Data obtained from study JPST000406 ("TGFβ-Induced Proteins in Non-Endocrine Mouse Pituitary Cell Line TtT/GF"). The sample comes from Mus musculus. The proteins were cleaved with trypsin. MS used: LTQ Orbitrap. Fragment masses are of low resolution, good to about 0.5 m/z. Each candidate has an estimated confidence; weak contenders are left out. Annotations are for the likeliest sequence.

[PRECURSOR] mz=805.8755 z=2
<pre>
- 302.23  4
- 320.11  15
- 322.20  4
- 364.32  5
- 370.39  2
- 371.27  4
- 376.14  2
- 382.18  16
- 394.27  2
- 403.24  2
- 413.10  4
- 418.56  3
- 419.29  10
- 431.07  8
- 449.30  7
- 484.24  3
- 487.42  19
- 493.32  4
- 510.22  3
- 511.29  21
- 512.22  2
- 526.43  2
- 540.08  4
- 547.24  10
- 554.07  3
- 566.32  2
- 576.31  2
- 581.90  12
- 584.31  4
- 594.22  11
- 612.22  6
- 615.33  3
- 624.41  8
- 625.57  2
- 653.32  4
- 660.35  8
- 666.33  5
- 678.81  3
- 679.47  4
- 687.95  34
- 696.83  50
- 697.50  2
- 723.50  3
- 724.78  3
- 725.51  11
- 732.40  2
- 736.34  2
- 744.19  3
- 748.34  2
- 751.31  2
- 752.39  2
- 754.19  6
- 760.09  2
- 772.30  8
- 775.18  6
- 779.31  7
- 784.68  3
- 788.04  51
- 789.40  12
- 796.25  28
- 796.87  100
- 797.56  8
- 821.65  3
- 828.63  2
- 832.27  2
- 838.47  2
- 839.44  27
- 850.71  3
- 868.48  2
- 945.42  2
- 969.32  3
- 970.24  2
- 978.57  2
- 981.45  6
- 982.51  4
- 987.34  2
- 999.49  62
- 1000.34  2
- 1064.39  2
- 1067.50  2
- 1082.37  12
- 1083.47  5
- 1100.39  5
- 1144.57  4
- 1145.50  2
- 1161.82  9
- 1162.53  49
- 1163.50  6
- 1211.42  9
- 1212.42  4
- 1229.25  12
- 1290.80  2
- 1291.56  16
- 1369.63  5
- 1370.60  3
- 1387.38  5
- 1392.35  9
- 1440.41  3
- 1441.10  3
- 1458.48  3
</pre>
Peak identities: 382.18 [y(4)], 511.29 [y(5) +E], 624.41 [y(6) +I], 725.51 [y(7) +T], 839.44 [y(8) +N], 999.49 [y(9) +C[+57.0215]], 1162.53 [y(10) +Y], 581.90 [y(10)(2+)], 1291.56 [y(11) +E], 696.83 [y(12)(2+) +T], 732.40 [y(13)(2+) +A], 320.11 [b(3) +FAT], 449.30 [b(4) +E], 612.22 [b(5) +Y], 772.30 [b(6) +C[+57.0215]], 987.34 [b(8) +NT], 1100.39 [b(9) +I], 493.32 [y(5)-H2O], 981.45 [y(9)-H2O], 1144.57 [y(10)-H2O], 687.95 [y(12)-H2O(2+)], 302.23 [b(3)-H2O], 431.07 [b(4)-H2O], 594.22 [b(5)-H2O], 754.19 [b(6)-H2O], 969.32 [b(8)-H2O], 1082.37 [b(9)-H2O], 1211.42 [b(10)-H2O], 1369.63 [b(12)-H2O], 584.31 [a(5)], 744.19 [a(6)], 796.87 [precursor-H2O(2+)], 512.22 [y(5)+i], 625.57 [y(6)+i], 1000.34 [y(9)+i], 1163.50 [y(10)+i]
Candidates:
1. FATEYC[+57.0215]NTIEGTAK[+6.0201] | 99%
Modifications: carbamidomethylation on C6 and a heavy SILAC label on K14
Molecular formula: C63[13C]6H105N17O25S
Calculated mass: 1609.7390 Da
Intensity explained: 62%
Taxon: Mus musculus